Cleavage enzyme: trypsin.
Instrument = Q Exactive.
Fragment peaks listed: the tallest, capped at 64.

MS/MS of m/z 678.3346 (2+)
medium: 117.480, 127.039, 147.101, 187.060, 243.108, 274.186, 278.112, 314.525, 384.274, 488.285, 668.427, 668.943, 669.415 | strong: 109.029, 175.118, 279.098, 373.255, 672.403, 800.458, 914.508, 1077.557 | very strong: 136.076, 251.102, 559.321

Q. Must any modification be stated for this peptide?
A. No, none to report.

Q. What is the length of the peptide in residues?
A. It contains 11 residues.

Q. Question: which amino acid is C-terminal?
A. R, arginine.

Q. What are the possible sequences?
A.
* DYYNQIADVVR 99%

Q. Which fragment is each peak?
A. 251.102 (a_2), 136.076 (imm(Y)), 559.321 (y_5), 914.508 (y_8), 672.403 (y_6), 279.098 (b_2), 373.255 (y_3), 175.118 (y_1), 800.458 (y_7), 1077.557 (y_9), 278.112 (YN internal), 488.285 (y_4), 274.186 (y_2), 243.108 (NQ internal)

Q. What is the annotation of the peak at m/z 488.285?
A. The annotation at m/z 488.285 is y_4, which stands for the last 4 residues (DVVR), charge 1+.

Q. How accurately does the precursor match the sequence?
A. m/z (calc) = 678.3331; error = +2.2 ppm.

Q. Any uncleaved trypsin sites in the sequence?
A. Zero missed sites.